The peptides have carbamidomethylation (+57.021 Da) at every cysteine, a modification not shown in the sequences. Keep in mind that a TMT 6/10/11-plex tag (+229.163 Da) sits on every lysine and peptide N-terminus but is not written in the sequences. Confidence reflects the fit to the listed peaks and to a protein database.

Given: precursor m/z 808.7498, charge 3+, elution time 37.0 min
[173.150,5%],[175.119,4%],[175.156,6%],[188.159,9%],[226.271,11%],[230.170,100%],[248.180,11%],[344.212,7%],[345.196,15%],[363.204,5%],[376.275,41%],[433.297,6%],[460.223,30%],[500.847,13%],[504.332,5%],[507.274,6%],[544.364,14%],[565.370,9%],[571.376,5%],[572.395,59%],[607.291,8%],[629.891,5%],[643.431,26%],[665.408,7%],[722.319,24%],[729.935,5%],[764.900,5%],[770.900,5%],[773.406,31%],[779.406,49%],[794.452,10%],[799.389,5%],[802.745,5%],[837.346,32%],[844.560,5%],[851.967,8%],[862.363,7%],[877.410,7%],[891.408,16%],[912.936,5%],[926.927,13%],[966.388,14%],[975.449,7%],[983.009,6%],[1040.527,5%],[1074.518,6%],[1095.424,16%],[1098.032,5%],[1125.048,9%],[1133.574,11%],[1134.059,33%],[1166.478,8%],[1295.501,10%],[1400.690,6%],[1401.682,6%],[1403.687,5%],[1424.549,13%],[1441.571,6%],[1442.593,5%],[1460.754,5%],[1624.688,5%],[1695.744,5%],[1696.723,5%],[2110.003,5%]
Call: DDFDDEEAEEKAPVK - very high
Modifications: only the fixed ones
Molecular formula: C97[13C]12H169N20[15N]3O38
Calculated mass: 2423.2313 Da
Precursor error: -1.5 ppm
Explained intensity: 60%
Backbone bonds with an ion: 14 of 14
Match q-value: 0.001
From protein: Nucleophosmin (NPM1, P06748)
Neutral mass: 2423.228 Da
Peptide ends: one end was not made by the enzyme
Order not fixed by the main ion series: none
Matched peaks:
- 376.275: y1
- 572.395: y3
- 643.431: y4
- 500.847: y5²⁺
- 565.370: y6²⁺
- 629.891: y7²⁺
- 665.408: y8²⁺
- 729.935: y9²⁺
- 794.452: y10²⁺
- 851.967: y11²⁺
- 983.009: y13²⁺
- 1040.527: y14²⁺
- 345.196: b1
- 460.223: b2
- 607.291: b3
- 722.319: b4
- 837.346: b5
- 966.388: b6
- 1095.424: b7
- 1166.478: b8
- 1295.501: b9
- 1424.549: b10
- 891.408: b11²⁺
- 926.927: b12²⁺
- 975.449: b13²⁺
- 802.745: parent-H2O³⁺
- 230.170: cleaved tag

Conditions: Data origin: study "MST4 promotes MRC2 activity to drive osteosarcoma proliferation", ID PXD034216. This sample is of Homo sapiens origin. Sample details: strain: SaOS-2; material: osteosarcoma cells; tmt mix: MST4 overexpression and empty vector control, three replicates each. Protein cleavage by trypsin. Acquired on Orbitrap Fusion with HCD.